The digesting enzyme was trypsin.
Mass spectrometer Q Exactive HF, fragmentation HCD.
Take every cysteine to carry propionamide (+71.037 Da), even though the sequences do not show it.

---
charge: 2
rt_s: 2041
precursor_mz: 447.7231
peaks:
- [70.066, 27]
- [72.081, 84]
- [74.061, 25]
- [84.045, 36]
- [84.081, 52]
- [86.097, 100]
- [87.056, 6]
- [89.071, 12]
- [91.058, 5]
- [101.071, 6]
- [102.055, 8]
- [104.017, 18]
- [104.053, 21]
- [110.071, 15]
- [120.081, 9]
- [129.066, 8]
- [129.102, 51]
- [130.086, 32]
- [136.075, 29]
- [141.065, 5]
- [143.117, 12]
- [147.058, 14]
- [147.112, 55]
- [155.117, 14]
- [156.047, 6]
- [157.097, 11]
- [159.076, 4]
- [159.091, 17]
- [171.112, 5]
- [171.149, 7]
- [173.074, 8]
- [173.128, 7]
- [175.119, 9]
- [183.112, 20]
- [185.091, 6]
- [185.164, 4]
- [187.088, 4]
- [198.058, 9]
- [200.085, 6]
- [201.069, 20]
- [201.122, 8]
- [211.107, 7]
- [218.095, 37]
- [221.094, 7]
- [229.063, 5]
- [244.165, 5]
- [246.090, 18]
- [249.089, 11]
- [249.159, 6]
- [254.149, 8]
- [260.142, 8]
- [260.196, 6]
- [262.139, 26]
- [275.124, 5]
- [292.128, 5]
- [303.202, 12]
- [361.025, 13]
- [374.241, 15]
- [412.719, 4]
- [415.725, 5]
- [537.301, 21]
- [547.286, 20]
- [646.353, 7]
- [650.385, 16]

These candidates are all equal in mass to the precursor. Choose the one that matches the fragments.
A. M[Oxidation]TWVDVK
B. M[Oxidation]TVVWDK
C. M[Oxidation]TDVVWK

B = M[Oxidation]TVVWDK. Matches (b and y ions) = 3 for A, 5 for B and 3 for C.

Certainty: high
Annotation: 72.081 Imm-V, 74.061 Imm-T, 84.081 Imm-K-17, 104.053 Imm-M, 129.102 y1-18, 130.086 y1-17, 147.112 y1, 159.091 Imm-W, 185.091 b2-64, 221.094 a2, 249.089 b2, 262.139 y2, 415.725 p-64^2, 547.286 y4, 646.353 y5
Likely co-fragmented peptide: ACLYAGVK [z=2] - 246.090 b2, 303.202 y3, 374.241 y4, 537.301 y5, 650.385 y6